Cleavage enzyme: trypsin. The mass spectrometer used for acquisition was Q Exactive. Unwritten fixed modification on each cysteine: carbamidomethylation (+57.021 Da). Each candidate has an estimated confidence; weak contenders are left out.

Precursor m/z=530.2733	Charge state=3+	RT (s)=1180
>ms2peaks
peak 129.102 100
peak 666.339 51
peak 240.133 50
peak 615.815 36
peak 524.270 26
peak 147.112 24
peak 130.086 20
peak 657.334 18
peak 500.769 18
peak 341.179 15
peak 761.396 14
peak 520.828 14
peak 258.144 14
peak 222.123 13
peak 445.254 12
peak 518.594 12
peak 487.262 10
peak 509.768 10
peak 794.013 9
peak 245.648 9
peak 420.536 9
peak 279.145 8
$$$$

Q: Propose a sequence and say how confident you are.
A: EKTPDEKKDEIEK (almost certain)

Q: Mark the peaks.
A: 129.10: y1-H2O | 130.09: y1-NH3 | 147.11: y1 | 240.13: b2-H2O | 258.14: b2 | 341.18: b3-H2O | 445.25: y7++ | 487.26: y12+++ | 500.77: y8-H2O++ | 509.77: y8++ | 524.27: parent-H2O+++ | 615.82: y10++ | 657.33: b11++ | 666.34: y11++ | 761.40: y6